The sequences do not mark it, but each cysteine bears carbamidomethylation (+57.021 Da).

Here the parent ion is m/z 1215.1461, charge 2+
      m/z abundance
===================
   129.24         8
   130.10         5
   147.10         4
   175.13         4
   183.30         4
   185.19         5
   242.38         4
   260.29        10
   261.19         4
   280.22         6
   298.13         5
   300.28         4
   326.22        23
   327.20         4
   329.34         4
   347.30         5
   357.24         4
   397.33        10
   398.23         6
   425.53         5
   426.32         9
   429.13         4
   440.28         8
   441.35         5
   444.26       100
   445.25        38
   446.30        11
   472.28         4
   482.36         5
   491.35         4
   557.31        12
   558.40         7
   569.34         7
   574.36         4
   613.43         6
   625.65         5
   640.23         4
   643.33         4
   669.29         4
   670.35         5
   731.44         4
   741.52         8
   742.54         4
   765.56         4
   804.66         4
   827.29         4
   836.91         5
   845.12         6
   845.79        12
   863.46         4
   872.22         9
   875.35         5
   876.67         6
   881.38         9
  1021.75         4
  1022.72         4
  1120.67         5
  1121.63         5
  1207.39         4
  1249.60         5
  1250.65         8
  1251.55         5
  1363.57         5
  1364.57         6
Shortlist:
* RINTQCTFVENPLDALIPSLK (prob. 99%)
Chemical formula: C107H177N29O33S
Calculated monoisotopic mass: 2428.2784 Da
Neutral mass: 2428.278 Da
Residues whose order the peaks leave open: R1-Q5, C6-V9, P12-D14
Peak identities: 129.24 -> a(1), 147.10 -> y(1), 260.29 -> y(2), 329.34 -> y(3)-H2O, 347.30 -> y(3), 426.32 -> y(4)-H2O, 444.26 -> y(4), 445.25 -> y(4) 13C, 557.31 -> y(5), 613.43 -> b(5), 670.35 -> y(6), 741.52 -> y(7), 742.54 -> y(7) 13C, 1120.67 -> b(9), 1249.60 -> b(10), 1363.57 -> b(11), 1364.57 -> b(11) 13C

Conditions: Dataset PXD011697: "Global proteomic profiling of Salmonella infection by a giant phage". The sample was taken from Salmonella phage SPN3US. Sample conditions: material: cells; medium: M9CA medium with glucose. The proteins underwent trypsin digestion. The measurements were made on Orbitrap Fusion Lumos. MS2 resolution: low (0.5 m/z tolerance).